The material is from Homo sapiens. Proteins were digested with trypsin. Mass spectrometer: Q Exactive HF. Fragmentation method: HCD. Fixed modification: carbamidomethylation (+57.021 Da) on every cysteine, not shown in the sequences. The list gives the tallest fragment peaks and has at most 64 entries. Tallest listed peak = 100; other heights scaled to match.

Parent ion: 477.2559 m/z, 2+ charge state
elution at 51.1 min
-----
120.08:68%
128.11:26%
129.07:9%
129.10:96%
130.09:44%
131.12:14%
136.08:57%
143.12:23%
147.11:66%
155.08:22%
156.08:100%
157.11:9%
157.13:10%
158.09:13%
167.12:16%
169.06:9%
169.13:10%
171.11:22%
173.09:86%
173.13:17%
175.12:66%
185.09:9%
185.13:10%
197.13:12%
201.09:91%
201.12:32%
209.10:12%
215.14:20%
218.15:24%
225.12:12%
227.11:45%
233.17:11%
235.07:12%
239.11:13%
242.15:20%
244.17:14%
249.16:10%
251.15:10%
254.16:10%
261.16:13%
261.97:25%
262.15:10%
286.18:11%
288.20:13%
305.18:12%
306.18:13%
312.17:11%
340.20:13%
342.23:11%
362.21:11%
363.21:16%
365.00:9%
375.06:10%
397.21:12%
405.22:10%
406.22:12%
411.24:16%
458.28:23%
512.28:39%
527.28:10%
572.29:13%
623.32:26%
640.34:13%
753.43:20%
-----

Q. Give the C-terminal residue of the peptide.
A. Histidine, i.e. H.

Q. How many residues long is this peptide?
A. Number of residues: 9.

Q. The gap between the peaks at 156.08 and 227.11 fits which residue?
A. Here the gap is 71.03, a match for alanine (A) with its residue mass of 71.04.

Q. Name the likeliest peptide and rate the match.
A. AELQTALAH 99%

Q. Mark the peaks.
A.
- y1, 156.08
- a2, 173.09
- b2, 201.09
- y2-H2O, 209.10
- y2, 227.11
- a3, 286.18
- y3, 340.20
- y4, 411.24
- y5, 512.28
- y6-NH3, 623.32
- y6, 640.34
- y7, 753.43

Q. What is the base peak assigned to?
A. The ion observed at m/z 156.08 is y1. It represents the last residue (H), charge 1+.

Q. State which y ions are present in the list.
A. y1, y2, y3, y4, y5, y6 and y7.

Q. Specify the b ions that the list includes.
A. b2.

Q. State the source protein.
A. Golgin subfamily A member 2 (GOLGA2, Q08379), residues 231 to 239.